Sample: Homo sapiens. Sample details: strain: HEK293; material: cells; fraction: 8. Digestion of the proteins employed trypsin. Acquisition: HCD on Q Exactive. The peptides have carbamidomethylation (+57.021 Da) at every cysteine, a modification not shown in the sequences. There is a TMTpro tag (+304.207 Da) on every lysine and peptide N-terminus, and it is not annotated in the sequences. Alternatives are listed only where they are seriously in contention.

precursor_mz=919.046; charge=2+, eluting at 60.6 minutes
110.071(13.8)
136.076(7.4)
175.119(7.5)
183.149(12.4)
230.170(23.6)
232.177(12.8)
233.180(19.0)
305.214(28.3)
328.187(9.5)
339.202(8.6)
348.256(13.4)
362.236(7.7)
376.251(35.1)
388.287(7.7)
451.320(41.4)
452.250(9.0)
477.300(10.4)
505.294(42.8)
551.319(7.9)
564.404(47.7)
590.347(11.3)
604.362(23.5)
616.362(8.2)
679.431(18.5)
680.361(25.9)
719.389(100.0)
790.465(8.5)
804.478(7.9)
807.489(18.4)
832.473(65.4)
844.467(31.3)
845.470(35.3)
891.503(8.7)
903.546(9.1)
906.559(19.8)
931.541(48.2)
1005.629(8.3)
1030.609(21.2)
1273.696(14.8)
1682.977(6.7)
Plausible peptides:
* AEVDLVVQDLK | secure
Mods: only the fixed ones | Elemental formula: C70[13C]14H143N15[15N]4O25 | Monoisotopic mass: 1836.0854 Da | Share of listed intensity explained: 69% | Protein match: Selenocysteine lyase (SCLY, Q96I15) | Taxon: Homo sapiens | Residues the ladder does not order: none
Marked peaks: 451.32 [y1] | 564.40 [y2] | 679.43 [y3] | 807.49 [y4] | 906.56 [y5] | 1005.63 [y6] | 376.25 [b1] | 505.29 [b2] | 604.36 [b3] | 719.39 [b4] | 832.47 [b5] | 931.54 [b6] | 1030.61 [b7] | 1273.70 [b9] | 790.47 [y4-NH3] | 348.26 [a1] | 477.30 [a2] | 804.48 [a5] | 903.55 [a6] | 328.19 [internal VDL] | 305.21 [cleaved tag]